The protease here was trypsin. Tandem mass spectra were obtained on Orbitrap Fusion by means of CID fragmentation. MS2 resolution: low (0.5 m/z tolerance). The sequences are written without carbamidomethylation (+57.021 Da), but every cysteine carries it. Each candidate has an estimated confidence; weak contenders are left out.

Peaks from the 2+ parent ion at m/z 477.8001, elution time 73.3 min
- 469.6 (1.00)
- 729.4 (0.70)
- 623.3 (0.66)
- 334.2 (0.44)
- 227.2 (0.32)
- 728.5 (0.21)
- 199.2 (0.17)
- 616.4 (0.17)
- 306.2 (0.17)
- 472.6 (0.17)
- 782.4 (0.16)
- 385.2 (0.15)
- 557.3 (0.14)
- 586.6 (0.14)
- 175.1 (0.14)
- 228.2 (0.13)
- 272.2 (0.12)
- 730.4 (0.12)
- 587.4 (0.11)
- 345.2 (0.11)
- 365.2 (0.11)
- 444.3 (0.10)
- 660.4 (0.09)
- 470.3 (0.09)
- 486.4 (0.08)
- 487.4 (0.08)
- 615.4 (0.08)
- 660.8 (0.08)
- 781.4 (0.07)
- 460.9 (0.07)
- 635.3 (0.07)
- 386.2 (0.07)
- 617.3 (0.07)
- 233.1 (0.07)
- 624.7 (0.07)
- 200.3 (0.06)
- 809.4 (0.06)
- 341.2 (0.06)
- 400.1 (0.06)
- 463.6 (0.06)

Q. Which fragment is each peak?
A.
- y1, 175.1
- y2, 272.2
- y3, 385.2
- y4, 486.4
- y5, 615.4
- y6, 728.5
- y6 2+, 365.2
- b2, 227.2
- a2, 199.2

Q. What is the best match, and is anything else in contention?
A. ILIETLPR
Confidence: very strong, 99%